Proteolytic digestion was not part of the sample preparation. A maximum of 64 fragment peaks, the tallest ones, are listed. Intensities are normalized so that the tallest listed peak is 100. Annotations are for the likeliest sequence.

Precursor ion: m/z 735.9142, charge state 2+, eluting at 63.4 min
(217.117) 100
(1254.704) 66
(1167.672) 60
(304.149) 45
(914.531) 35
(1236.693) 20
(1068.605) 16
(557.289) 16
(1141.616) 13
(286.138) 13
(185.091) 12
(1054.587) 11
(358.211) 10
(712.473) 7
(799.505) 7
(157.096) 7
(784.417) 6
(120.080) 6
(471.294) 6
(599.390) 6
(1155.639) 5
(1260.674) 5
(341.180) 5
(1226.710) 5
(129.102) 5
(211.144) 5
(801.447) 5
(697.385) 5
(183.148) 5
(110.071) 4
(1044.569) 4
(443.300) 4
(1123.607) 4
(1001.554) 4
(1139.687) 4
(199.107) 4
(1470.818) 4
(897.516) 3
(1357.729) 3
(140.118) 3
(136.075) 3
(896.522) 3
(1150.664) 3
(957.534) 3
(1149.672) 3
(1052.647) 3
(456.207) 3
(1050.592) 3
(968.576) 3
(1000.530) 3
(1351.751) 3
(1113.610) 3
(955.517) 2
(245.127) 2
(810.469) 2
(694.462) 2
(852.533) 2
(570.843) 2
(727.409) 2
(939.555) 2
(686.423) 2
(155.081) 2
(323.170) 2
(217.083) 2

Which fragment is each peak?
y(2) (217.117) | b(12) (1254.704) | b(11) (1167.672) | y(3) (304.149) | b(8) (914.531) | b(12)-H2O (1236.693) | b(10) (1068.605) | y(6) (557.289) | y(3)-H2O (286.138) | int(SP) (185.091) | b(3) (358.211) | b(6) (712.473) | b(7) (799.505) | int(GV) (157.096) | Imm-F (120.080) | b(4) (471.294) | b(5) (599.390) | y(12) (1260.674) | int(PGVS) (341.180) | a(12) (1226.710) | int(GV-CO) (129.102) | b(2) (211.144) | a(2) (183.148) | a(4) (443.300) | y(2)-H2O (199.107) | prec (1470.818) | y(13) (1357.729) | b(8)-H2O (896.522) | b(11)-H2O (1149.672) | b(10)-H2O (1050.592) | y(10) (1000.530) | b(13) (1351.751) | y(11) (1113.610) | int(PF) (245.127) | b(6)-H2O (694.462) | int(PFIKLS) (686.423) | int(PG) (155.081)

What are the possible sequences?
LPFIKLSDPGVSPT - very strong

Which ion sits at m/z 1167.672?
That peak, m/z 1167.672, is b(11): the first 11 residues (LPFIKLSDPGV), charge 1+.

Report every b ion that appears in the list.
b2, b3, b4, b5, b6, b7, b8, b10, b11, b12 and b13.

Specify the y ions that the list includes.
y2, y3, y6, y10, y11, y12 and y13.